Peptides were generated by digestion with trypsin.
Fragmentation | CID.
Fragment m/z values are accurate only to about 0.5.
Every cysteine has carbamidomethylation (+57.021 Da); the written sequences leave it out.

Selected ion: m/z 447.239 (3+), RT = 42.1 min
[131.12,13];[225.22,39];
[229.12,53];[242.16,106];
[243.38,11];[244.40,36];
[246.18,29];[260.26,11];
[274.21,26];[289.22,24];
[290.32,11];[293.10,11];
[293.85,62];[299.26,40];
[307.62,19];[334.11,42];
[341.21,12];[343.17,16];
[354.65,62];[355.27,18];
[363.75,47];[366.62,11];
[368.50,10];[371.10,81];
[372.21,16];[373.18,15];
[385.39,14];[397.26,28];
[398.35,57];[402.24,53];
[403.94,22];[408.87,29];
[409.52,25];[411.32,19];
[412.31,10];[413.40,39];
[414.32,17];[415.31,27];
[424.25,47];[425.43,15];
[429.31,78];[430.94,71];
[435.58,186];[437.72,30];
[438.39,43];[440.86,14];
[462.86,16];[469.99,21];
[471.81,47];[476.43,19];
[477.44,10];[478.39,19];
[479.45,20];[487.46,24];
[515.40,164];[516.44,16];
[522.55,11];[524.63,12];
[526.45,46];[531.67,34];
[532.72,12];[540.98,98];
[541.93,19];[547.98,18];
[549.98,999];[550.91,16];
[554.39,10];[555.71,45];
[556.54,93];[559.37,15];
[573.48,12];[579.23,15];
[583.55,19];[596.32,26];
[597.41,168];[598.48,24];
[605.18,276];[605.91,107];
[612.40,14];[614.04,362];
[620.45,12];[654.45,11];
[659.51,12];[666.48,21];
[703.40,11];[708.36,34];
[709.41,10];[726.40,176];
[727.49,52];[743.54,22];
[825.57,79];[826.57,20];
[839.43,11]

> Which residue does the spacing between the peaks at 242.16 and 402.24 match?
The match is cysteine (C) with carbamidomethylation: gap 160.08, residue mass 160.03.

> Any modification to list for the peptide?
No, there is none to report.

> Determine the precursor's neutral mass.
The calculation (m/z − 1.00728) × 3 returns 1338.695 Da.

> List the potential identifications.
IQCIVEAEHLK (confidence 99%)

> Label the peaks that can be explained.
225.22 b2-NH3 | 242.16 b2 | 397.26 y3 | 402.24 b3 | 413.40 y7^2+ | 469.99 y8^2+ | 515.40 b4 | 516.44 b4 isotope | 526.45 y4 | 540.98 b9^2+ or y9-H2O^2+ | 549.98 y9^2+ | 597.41 y5 or b10^2+ | 605.18 y10-H2O^2+ or y10-NH3^2+ | 614.04 y10^2+ | 726.40 y6 | 727.49 y6 isotope | 743.54 b6 | 825.57 y7 | 826.57 y7 isotope